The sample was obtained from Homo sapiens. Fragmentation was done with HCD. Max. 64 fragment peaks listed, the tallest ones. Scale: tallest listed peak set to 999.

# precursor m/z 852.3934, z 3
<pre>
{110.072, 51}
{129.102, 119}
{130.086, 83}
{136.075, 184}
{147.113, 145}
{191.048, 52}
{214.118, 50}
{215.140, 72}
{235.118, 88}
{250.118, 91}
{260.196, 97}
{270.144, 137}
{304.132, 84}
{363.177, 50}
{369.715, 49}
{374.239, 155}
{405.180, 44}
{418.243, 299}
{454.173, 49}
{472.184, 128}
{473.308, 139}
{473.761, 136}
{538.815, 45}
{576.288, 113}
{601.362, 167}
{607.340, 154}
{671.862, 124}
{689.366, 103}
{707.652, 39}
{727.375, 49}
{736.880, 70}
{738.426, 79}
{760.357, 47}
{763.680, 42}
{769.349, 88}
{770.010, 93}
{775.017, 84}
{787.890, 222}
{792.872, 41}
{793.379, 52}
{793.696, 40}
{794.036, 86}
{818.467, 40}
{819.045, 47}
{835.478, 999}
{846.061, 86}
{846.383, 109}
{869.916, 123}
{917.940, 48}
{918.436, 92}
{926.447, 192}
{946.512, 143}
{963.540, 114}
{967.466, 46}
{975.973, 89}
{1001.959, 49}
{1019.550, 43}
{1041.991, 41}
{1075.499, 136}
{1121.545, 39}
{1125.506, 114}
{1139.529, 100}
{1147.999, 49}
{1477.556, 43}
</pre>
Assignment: [+42.0106]-LTC[+57.0215]MVNYC[+57.0215]EEHLQPHQVNIK
Conf.: 90%
Mods: acetylation on the N-terminus, carbamidomethylation on C3 and carbamidomethylation on C8
Chemical formula: C109H171N31O34S3
Bonds covered: 11 of 19
Protein's organism: Homo sapiens
Measured neutral mass: 2554.158 Da
Order not fixed by the main ion series: L1-E9
Ion assignments:
m/z 835.478: y7
m/z 418.243: y7^2
m/z 136.075: imm. Y
m/z 601.362: y5
m/z 374.239: y3
m/z 607.340: y10^2
m/z 147.113: y1
m/z 946.512: y8-NH3
m/z 473.308: y4
m/z 473.761: y8-NH3^2
m/z 671.862: y11^2
m/z 129.102: y1-H2O
m/z 963.540: y8
m/z 576.288: internal PHQVN
m/z 846.383: parent-H2O^3
m/z 260.196: y2
m/z 235.118: internal PH
m/z 130.086: y1-NH3
m/z 738.426: y6
m/z 110.072: imm. H
m/z 214.118: internal VN
m/z 363.177: internal QPH
m/z 727.375: y12-H2O^2
m/z 369.715: y6^2
m/z 538.815: y9^2